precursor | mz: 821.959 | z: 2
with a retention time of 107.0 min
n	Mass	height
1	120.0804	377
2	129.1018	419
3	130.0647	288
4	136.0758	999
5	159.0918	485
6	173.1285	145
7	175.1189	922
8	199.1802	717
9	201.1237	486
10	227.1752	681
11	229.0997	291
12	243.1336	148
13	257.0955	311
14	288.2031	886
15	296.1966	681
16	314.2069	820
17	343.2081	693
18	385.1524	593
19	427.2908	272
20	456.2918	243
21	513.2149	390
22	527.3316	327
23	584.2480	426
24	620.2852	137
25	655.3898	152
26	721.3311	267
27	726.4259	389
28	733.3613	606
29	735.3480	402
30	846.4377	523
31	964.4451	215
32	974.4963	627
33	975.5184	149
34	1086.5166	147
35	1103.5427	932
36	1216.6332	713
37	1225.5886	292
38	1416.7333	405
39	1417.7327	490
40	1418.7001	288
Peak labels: 173.13 internal IS-CO; 175.12 y1+; 199.18 a2+; 201.12 internal IS; 227.18 b2+; 243.13 internal LE; 296.20 b3-H2O+; 314.21 b3+; 427.29 b4+; 733.36 y6+; 846.44 y7+; 974.50 y8+; 1086.52 y9-NH3+; 1103.54 y9+; 1216.63 y10+; 1416.73 y12+; 1417.73 y12+ M+1
Best match: LISLLEQINNQTTR - very strong, 99%
Intensity explained: 51% | Precursor neutral mass: 1641.903 Da

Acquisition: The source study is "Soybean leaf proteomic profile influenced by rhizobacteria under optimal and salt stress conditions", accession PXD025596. The sample was obtained from Glycine max. Soybean seeds were inoculated with the rhizobacteria Rhizobium sp. SL42, Hydrogenophaga sp. SL48, or both, with or without Bradyrhizobium japonicum, and grown under optimal or 150 mM NaCl conditions. Leaf proteomes were compared between inoculated and control plants to study growth promotion and salt stress responses. Conditions of this sample: material: leaf; setting: growth chamber, vermiculite; time: 28 days after planting. Proteolysis was carried out with trypsin. Acquisition instrument: Q Exactive HF.